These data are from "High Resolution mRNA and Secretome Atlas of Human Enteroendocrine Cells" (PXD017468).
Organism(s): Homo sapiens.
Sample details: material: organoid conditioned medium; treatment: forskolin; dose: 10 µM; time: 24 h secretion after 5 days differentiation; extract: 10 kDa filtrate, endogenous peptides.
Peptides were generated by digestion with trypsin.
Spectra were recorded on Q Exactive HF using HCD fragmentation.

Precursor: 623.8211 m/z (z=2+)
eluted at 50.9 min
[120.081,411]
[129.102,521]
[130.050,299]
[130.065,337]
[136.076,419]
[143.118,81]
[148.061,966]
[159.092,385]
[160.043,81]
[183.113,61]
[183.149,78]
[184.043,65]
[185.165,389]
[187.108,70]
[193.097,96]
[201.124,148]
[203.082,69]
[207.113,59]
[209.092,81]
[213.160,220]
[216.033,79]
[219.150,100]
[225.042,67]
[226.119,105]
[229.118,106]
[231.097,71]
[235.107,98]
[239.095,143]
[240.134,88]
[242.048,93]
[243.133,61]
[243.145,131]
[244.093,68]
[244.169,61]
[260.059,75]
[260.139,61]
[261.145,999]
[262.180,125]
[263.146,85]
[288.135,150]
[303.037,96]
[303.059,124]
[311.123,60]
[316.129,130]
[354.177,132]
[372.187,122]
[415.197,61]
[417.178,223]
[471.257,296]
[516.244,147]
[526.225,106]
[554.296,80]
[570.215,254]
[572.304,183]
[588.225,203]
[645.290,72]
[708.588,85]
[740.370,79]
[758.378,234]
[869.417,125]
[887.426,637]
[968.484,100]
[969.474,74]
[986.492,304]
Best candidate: NKEVTWEVLE
Probability: 99%
Molecular formula: C56H87N13O19 | Theoretical neutral mass: 1245.6241 Da | Precursor error: +2.8 ppm | Bond coverage: 8 of 9 | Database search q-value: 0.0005 | Protein: Lupus La protein (SSB, P05455) | Location: 298-307 | Protein's organism: Homo sapiens | Neutral mass: 1245.628 Da | Peptide ends: one end was not made by the enzyme | Residues whose order the peaks leave open: N1-K2
Annotation: 130.050: y1-H2O, 148.061: y1, 159.092: immonium W, 183.113: internal-VT-H2O, 185.165: internal-VL-CO, 201.124: internal-VT, 213.160: internal-VL, 226.119: b2-NH3, 229.118: internal-EV, 243.133: y2-H2O, 243.145: b2, 260.139: internal-TW-CO, 261.145: y2, 288.135: internal-TW, 316.129: internal-WE, 354.177: b3-H2O, 372.187: b3, 415.197: internal-WEV, 417.178: internal-TWE, 471.257: b4, 516.244: internal-EVTW, 554.296: b5-H2O, 572.304: b5, 740.370: b6-H2O, 758.378: b6, 869.417: b7-H2O, 887.426: b7, 968.484: b8-H2O, 969.474: b8-NH3, 986.492: b8